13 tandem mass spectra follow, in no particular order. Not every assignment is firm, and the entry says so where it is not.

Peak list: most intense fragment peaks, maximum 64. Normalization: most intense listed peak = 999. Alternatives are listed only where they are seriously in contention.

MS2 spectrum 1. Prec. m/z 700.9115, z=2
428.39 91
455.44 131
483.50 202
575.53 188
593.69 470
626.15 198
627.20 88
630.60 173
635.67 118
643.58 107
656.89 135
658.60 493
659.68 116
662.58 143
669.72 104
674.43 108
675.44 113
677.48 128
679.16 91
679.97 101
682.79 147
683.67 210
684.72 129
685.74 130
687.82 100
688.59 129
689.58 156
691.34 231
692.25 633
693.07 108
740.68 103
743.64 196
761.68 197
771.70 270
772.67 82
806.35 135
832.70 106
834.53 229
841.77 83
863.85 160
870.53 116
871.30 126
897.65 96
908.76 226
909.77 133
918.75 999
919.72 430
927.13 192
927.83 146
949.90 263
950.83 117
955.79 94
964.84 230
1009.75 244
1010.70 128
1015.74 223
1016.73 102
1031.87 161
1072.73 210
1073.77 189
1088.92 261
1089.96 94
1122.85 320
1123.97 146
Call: LGAAGIFIPEALTK
Confidence in the match: tentative, 50%
Peak labels:
658.60	y6
771.70	y7
918.75	y8
1031.87	y9
1088.92	y10
483.50	b6
630.60	b7
743.64	b8
692.25	parent-H2O(2+)
659.68	y6 M+1
772.67	y7 M+1
919.72	y8 M+1
1089.96	y10 M+1

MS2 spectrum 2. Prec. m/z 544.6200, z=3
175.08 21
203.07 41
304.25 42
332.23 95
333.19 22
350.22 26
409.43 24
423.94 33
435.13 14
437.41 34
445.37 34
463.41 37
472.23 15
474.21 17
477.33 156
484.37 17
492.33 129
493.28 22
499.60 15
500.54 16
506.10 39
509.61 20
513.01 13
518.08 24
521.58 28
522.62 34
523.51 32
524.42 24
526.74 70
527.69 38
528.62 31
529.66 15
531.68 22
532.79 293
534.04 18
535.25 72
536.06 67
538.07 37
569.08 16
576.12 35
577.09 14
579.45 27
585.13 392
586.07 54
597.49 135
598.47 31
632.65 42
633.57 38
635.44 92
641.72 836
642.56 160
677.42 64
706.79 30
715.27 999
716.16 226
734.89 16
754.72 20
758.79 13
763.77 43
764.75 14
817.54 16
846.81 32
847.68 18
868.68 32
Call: DSFINTTELNVHLK selected as M+1
Confidence in the match: leaning, 80%
Peak labels:
477.33	y8(2+)
585.13	y10(2+)
641.72	y11(2+)
715.27	y12(2+)
203.07	b2
350.22	b3
463.41	b4
332.23	b3-H2O
175.08	a2

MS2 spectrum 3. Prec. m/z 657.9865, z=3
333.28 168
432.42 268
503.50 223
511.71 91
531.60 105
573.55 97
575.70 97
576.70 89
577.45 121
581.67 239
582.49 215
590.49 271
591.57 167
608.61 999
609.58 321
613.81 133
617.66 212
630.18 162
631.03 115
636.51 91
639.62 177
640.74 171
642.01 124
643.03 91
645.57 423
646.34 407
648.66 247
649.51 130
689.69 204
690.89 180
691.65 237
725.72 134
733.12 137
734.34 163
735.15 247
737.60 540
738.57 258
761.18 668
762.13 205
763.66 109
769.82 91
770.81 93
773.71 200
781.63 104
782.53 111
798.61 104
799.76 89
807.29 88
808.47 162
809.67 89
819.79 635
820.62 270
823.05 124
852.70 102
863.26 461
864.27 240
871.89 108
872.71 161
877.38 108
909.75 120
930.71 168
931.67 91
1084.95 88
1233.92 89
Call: NPGASFEGGIMTAFSAVSAR selected as M+2
Confidence in the match: leaning, 80%
Other possibilities: N[+0.9840]PGASFEGGIMTAFSAVSAR selected as M+1 (doubtful, 10%)
A deamidated peptide is hard to tell from a heavier isotope of the unmodified one.
Peak labels for the first candidate:
333.28	y3
432.42	y4
503.50	y5
590.49	y6
737.60	y7
808.47	y8
909.75	y9
577.45	y11(2+)
930.71	b10
531.60	b11(2+)
617.66	b13(2+)
819.79	b17(2+)
863.26	b18(2+)
608.61	b13-H2O(2+)
725.72	b15-H2O(2+)
761.18	b16-H2O(2+)
738.57	y7 M+1
931.67	b10 M+1

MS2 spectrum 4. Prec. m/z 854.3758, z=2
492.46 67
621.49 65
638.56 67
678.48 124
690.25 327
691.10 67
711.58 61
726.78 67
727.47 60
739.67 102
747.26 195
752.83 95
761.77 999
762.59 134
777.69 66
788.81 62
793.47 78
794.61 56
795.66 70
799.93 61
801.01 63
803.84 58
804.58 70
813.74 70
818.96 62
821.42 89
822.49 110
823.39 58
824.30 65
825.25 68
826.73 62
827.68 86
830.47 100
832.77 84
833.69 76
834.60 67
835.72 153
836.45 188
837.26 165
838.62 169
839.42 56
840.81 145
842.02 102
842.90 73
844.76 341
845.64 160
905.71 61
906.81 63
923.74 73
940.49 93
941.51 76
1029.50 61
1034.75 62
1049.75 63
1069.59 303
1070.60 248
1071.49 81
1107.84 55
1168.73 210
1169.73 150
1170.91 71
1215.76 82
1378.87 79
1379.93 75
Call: VDNPIVEM[+15.9949]DGDEMAR selected as M+1
Confidence in the match: confident, 99%
Modified residues: oxidation on M8
Monoisotopic mass: 1705.7287 Da
Intensity explained: 32%
Peak labels:
678.48	y6
793.47	y7
940.49	y8
1069.59	y9
1168.73	y10
1378.87	y12
690.25	y12(2+)
747.26	y13(2+)
804.58	y14(2+)
638.56	b6
1029.50	b9
844.76	parent-H2O(2+)
1070.60	y9 M+1
1169.73	y10 M+1
1379.93	y12 M+1

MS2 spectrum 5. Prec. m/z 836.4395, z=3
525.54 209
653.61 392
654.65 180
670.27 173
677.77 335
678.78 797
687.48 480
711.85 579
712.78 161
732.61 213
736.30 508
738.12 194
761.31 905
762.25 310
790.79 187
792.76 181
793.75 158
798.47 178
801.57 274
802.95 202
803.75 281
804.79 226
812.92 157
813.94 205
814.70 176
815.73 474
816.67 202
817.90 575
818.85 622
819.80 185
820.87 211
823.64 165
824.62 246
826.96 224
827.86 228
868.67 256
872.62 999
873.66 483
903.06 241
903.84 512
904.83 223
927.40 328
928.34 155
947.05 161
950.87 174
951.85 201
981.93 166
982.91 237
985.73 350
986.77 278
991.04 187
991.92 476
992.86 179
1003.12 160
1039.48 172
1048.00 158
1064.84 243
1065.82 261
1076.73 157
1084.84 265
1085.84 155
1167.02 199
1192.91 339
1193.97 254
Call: VLQAIQPIQ[+0.9840]DSEVVIGQYEGYR selected as M+1
Confidence in the match: tentative, 45%
Other possibilities: VLQAIQPIQDSEVVIGQYEGYR selected as M+2 (doubtful, 35%); VLQAIQ[+0.9840]PIQDSEVVIGQYEGYR selected as M+1 (doubtful, 5%)
A deamidated peptide is hard to tell from a heavier isotope of the unmodified one.
Peak labels for the first candidate:
687.48	y5
815.73	y6
872.62	y7
985.73	y8
1084.84	y9
991.92	y17(2+)
525.54	b5
653.61	b6
1167.02	b21(2+)
732.61	b7-H2O
654.65	b6 M+1
816.67	y6 M+1
873.66	y7 M+1
986.77	y8 M+1
1085.84	y9 M+1

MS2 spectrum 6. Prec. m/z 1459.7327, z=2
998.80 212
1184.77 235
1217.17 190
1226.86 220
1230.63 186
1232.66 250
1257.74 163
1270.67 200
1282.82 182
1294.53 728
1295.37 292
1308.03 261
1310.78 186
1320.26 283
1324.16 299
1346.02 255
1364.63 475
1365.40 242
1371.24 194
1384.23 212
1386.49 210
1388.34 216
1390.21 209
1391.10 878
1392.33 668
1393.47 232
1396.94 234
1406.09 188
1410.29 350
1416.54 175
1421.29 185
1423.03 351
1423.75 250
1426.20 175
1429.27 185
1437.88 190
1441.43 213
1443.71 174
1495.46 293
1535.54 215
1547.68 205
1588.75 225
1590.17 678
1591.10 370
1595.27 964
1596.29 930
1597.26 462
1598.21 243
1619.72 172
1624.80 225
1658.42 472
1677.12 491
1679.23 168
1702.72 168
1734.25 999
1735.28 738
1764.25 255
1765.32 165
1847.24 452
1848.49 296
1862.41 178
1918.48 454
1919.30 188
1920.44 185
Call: ATDVALGWSVALGSPFTFVTTLEDEYK selected as M+1
Confidence in the match: leaning, 65%
Peak labels:
998.80	y8
1346.02	y11
1590.17	y13
1677.12	y14
1734.25	y15
1847.24	y16
1184.77	b12
1426.20	b15
1226.86	y10-H2O
1591.10	y13 M+1
1735.28	y15 M+1

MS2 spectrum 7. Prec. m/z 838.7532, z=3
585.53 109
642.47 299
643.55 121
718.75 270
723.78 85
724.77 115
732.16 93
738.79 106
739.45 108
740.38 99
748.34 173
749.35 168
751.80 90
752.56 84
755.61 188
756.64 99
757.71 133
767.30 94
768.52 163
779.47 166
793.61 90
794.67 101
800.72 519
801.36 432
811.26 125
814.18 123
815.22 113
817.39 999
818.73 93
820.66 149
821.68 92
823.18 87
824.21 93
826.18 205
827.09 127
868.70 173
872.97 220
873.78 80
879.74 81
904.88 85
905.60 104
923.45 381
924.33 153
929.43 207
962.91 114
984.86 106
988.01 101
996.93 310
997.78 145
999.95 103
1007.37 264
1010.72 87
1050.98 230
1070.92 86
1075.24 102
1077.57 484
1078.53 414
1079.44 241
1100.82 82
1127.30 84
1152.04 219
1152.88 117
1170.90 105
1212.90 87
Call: LPM[+15.9949]YFTGTGDLMTSLLLGWSHR selected as M+2
Confidence in the match: fairly confident, 90%
Other possibilities: LPMYFTGTGDLM[+15.9949]TSLLLGWSHR selected as M+2 (doubtful, 10%)
The site of the modification is ambiguous.
Modified residues: oxidation on M3
Monoisotopic mass: 2511.2290 Da
Intensity explained: 24%
Peak labels for the first candidate:
585.53	y4
642.47	y5
755.61	y6
868.70	y7
793.61	y14(2+)
923.45	y17(2+)
996.93	y18(2+)
1152.04	y20(2+)
800.72	y21(3+)
823.18	b15(2+)
879.74	b16(2+)
643.55	y5 M+1
756.64	y6 M+1

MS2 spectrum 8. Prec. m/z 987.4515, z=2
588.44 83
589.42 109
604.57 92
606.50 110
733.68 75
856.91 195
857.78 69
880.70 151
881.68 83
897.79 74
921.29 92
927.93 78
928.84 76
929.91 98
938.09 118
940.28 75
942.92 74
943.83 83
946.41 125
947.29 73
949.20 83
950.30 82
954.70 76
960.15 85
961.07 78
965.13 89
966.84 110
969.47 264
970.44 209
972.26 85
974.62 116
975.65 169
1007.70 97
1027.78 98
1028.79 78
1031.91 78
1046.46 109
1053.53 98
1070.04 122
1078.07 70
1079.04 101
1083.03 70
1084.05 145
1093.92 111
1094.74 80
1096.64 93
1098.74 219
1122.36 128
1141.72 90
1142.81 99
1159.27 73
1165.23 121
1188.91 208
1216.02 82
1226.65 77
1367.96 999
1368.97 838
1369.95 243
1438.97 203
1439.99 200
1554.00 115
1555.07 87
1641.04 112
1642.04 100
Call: NFASDAPENFFESLQEK selected as M+1
Confidence in the match: confident, 98%
Modified residues: none
Monoisotopic mass: 1971.8850 Da
Intensity explained: 42%
Peak labels:
604.57	y5
733.68	y6
880.70	y7
1027.78	y8
1141.72	y9
1367.96	y11
1438.97	y12
1554.00	y13
1641.04	y14
606.50	b6
588.44	b6-H2O
589.42	b6-NH3
881.68	y7 M+1
1028.79	y8 M+1
1368.97	y11 M+1
1439.99	y12 M+1
1555.07	y13 M+1
1642.04	y14 M+1

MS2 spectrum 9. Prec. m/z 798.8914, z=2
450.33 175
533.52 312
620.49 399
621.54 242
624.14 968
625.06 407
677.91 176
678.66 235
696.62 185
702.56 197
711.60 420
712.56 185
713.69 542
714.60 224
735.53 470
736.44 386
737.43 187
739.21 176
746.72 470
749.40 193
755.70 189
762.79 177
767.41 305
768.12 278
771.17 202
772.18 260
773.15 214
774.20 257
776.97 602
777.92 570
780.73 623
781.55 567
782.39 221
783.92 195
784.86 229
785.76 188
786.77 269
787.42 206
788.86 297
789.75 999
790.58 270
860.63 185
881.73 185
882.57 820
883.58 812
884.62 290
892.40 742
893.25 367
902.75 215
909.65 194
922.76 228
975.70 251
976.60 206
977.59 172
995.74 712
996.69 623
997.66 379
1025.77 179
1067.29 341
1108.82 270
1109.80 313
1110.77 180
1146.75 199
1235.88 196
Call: VSNGEILFDSPSSSR selected as M+2
Confidence in the match: leaning, 75%
Peak labels:
533.52	y5
620.49	y6
735.53	y7
882.57	y8
995.74	y9
1108.82	y10
713.69	b7
860.63	b8
975.70	b9
714.60	b7 M+1

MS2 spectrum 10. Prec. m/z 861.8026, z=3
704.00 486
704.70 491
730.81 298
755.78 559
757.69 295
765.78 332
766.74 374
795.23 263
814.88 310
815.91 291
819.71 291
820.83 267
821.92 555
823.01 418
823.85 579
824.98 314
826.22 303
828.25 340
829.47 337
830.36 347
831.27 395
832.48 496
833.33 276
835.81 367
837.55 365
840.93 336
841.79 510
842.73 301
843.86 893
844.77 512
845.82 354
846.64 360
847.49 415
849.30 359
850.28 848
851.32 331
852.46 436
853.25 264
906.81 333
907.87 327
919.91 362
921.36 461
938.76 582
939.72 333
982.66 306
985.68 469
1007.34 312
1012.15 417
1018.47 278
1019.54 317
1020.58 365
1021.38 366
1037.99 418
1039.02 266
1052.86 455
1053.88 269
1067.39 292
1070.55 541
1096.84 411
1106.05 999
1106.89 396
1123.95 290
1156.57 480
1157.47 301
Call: IDLTERPGVVTFMANPVQAVATPR selected as M+1
Confidence in the match: doubtful, 25%
Peak labels:
841.79	y8
938.76	y9
1052.86	y10
1123.95	y11
730.81	b13(2+)
921.36	b17(2+)
1106.05	b21(2+)
1156.57	b22(2+)
842.73	y8 M+1
939.72	y9 M+1
1053.88	y10 M+1

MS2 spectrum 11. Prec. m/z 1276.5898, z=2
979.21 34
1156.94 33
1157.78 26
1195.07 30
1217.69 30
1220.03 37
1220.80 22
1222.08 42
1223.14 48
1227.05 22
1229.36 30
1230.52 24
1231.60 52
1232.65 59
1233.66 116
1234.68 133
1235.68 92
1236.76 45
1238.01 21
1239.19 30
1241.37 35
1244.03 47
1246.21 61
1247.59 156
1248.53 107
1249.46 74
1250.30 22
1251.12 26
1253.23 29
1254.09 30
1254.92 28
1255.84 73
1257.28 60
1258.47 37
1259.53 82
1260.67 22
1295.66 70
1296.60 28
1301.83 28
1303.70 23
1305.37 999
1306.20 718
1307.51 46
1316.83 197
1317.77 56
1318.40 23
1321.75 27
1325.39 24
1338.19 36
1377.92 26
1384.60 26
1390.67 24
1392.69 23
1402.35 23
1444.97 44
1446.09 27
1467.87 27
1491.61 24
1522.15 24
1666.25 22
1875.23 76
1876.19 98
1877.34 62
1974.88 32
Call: unidentified

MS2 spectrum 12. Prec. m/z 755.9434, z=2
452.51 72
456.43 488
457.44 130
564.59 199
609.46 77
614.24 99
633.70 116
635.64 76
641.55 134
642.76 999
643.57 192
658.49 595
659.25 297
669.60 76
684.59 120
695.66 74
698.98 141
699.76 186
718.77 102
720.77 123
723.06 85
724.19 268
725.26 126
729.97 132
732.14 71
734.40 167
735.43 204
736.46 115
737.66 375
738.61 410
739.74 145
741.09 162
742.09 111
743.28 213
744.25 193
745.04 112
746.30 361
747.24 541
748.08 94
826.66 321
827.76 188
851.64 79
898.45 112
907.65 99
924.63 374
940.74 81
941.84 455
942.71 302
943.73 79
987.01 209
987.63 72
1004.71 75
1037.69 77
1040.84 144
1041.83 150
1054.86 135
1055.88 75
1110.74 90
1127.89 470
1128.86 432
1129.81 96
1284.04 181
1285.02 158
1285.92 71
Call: IIGVSVDANGKPALR selected as M+1
Confidence in the match: confident, 99%
Modified residues: none
Monoisotopic mass: 1508.8675 Da
Intensity explained: 44%
Protein: Glycine cleavage system P protein (SELMODRAFT_159459, D8SYG9)
Residues: 275-289
Peak labels:
456.43	y4
641.55	y6
826.66	y8
941.84	y9
1040.84	y10
1127.89	y11
564.59	y11(2+)
614.24	y12(2+)
1284.04	y13
642.76	y13(2+)
684.59	b7
1054.86	b11
1110.74	y11-NH3
452.51	b5-H2O
737.66	b8-H2O
851.64	b9-H2O
1037.69	b11-NH3
746.30	parent-H2O(2+)
457.44	y4 M+1
827.76	y8 M+1
942.71	y9 M+1
1055.88	b11 M+1
1285.02	y13 M+1

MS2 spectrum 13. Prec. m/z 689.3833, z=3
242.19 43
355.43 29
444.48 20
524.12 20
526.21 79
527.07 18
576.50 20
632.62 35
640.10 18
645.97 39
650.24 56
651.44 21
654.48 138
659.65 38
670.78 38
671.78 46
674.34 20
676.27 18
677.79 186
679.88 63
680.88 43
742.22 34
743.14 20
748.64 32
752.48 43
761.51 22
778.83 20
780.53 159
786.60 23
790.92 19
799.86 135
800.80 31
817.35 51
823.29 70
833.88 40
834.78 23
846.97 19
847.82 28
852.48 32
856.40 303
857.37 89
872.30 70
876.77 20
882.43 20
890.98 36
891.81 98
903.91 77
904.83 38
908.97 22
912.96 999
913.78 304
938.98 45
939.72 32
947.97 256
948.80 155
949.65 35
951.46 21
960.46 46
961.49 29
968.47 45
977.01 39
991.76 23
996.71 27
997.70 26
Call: LQLIDALHGLDQ[+0.9840]ATVSSGVK
Confidence in the match: tentative, 45%
Other possibilities: LQLIDALHGLDQATVSSGVK selected as M+1 (tentative, 45%)
A deamidated peptide is hard to tell from a heavier isotope of the unmodified one.
Peak labels for the first candidate:
576.50	y6
748.64	y8
799.86	y16(2+)
856.40	y17(2+)
912.96	y18(2+)
242.19	b2
355.43	b3
654.48	b6

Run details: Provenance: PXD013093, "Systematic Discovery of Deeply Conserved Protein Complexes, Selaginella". This one is from Selaginella moellendorffii. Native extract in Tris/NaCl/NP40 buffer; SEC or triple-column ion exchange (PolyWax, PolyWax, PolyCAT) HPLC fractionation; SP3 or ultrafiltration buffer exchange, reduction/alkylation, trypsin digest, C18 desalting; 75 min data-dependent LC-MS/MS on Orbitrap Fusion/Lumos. Protease for the digest: trypsin. Measurements were performed with Orbitrap Fusion Lumos as the instrument. Low-resolution MS/MS; allow 0.5 m/z on fragment masses.